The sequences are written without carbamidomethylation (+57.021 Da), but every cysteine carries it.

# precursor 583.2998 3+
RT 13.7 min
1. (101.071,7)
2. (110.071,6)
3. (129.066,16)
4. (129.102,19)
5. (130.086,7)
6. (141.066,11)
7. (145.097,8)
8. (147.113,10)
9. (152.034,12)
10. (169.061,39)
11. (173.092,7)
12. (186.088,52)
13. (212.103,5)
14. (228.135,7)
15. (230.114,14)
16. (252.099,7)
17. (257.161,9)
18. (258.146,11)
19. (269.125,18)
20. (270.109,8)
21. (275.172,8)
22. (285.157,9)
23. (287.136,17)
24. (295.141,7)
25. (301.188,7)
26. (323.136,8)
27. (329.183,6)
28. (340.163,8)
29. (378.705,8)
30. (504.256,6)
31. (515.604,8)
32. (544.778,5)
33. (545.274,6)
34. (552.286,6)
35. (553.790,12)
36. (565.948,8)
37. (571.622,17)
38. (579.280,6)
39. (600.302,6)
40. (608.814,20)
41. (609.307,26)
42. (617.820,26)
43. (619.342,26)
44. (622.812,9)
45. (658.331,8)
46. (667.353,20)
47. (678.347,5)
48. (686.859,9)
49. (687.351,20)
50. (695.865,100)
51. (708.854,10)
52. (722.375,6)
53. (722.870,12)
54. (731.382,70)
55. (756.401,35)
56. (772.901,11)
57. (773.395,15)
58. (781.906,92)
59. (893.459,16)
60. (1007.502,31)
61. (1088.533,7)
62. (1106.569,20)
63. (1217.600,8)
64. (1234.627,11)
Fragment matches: 147.113 -> y1, 275.172 -> y2, 619.342 -> y6, 756.401 -> y7, 378.705 -> y7++, 893.459 -> y8, 1007.502 -> y9, 504.256 -> y9++, 1106.569 -> y10, 553.790 -> y10++, 1234.627 -> y11, 617.820 -> y11++, 667.353 -> y12++, 695.865 -> y13++, 731.382 -> y14++, 781.906 -> y15++, 186.088 -> b2, 287.136 -> b3, 129.102 -> y1-H2O, 130.086 -> y1-NH3, 257.161 -> y2-H2O, 258.146 -> y2-NH3, 545.274 -> y10-NH3++, 1217.600 -> y11-NH3, 608.814 -> y11-H2O++, 609.307 -> y11-NH3++, 686.859 -> y13-H2O++, 687.351 -> y13-NH3++, 722.375 -> y14-H2O++, 722.870 -> y14-NH3++, 772.901 -> y15-H2O++, 773.395 -> y15-NH3++, 169.061 -> b2-NH3, 269.125 -> b3-H2O, 270.109 -> b3-NH3, 340.163 -> b4-H2O, 129.066 -> internal AG, 145.097 -> internal TA-CO, 173.092 -> internal TA, 212.103 -> internal QT-H2O, 228.135 -> internal VQ, 230.114 -> internal QT, 285.157 -> internal GVQ, 329.183 -> internal SLQ, 101.071 -> Q immonium, 110.071 -> H immonium
Assignment: GQTAGVQVNHHGSSLQK, 99%
Modifications: none
Error: +0.8 ppm
Measured neutral mass: 1746.878 Da
Residues the ladder does not order: G1-Q2, G12-L15

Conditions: The sample was sourced from Toxoplasma gondii ME49. Recorded for this sample: strain: ME49; extract: in-gel tryptic digest. Digestion enzyme: trypsin. Acquired on Orbitrap Eclipse.